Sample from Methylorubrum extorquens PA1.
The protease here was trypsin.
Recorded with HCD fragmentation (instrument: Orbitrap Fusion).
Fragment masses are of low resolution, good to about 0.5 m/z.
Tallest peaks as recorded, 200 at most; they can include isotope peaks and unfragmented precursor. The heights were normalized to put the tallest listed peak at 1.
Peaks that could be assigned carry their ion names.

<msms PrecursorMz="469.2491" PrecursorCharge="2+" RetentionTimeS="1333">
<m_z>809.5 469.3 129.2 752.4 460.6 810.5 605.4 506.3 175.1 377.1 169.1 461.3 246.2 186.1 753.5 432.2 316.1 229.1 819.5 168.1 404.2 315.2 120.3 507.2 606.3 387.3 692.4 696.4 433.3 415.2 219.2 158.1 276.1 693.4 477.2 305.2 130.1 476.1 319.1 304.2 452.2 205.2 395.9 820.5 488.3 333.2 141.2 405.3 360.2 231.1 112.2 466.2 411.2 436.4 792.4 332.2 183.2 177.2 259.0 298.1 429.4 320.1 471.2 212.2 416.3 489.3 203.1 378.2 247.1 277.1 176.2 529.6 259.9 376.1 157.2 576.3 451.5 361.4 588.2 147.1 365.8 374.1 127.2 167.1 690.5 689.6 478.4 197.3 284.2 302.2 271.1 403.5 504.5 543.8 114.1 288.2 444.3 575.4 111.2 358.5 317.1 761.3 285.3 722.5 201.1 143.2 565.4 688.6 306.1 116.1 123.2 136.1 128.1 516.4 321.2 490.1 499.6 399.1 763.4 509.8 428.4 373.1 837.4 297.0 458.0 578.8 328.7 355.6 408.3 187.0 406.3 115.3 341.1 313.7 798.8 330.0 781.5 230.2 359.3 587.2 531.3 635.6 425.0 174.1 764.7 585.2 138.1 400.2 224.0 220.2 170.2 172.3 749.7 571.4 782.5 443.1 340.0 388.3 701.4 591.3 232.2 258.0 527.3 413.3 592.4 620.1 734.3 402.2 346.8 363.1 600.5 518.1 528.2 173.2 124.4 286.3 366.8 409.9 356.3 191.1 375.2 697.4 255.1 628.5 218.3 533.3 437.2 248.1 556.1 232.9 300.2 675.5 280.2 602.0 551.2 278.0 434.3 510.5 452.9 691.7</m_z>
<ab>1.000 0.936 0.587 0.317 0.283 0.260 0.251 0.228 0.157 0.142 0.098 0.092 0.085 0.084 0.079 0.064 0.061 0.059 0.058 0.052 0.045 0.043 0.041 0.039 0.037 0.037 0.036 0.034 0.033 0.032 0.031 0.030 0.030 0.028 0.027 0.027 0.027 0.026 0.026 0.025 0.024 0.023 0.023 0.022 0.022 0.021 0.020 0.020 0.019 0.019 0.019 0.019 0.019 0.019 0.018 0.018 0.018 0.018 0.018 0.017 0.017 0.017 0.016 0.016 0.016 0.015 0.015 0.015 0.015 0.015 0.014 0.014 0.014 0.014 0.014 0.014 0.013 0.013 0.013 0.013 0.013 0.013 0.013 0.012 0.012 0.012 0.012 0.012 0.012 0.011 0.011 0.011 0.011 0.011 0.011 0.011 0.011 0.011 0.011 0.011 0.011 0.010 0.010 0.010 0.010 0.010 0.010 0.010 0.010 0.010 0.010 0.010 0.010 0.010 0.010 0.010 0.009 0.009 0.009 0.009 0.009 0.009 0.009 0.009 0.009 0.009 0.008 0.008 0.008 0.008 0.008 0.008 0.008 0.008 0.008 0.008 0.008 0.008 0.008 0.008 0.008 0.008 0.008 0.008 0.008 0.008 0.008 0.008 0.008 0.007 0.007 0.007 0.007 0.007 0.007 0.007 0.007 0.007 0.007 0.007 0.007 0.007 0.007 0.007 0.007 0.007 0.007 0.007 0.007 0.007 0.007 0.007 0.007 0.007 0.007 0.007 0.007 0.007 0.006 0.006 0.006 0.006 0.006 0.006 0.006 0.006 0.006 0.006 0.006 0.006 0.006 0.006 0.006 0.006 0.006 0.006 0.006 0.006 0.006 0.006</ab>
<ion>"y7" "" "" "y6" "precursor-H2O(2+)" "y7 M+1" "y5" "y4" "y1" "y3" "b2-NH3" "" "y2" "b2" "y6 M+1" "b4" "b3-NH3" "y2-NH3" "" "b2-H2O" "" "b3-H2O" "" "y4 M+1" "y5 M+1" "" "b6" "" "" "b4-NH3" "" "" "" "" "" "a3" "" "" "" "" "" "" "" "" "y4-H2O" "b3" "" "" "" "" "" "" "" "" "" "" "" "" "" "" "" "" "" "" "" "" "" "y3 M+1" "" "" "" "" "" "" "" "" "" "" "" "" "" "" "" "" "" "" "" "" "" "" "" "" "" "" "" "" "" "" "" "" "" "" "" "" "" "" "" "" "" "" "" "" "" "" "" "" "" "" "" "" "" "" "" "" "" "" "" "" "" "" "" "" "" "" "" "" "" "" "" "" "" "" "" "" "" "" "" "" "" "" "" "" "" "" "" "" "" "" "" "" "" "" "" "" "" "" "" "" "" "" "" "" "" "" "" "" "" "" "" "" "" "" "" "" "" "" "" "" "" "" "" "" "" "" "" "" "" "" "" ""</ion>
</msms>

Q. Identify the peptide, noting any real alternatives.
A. KGFVEMAR (prob. 99%)

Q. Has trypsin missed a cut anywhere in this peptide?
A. 1, namely after K1.

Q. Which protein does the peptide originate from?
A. CoA ester lyase (BK022_25435, A0A1S1NV59), residues 72 to 79 (shared; other genes: 2).

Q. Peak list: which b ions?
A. b2, b3, b4 and b6.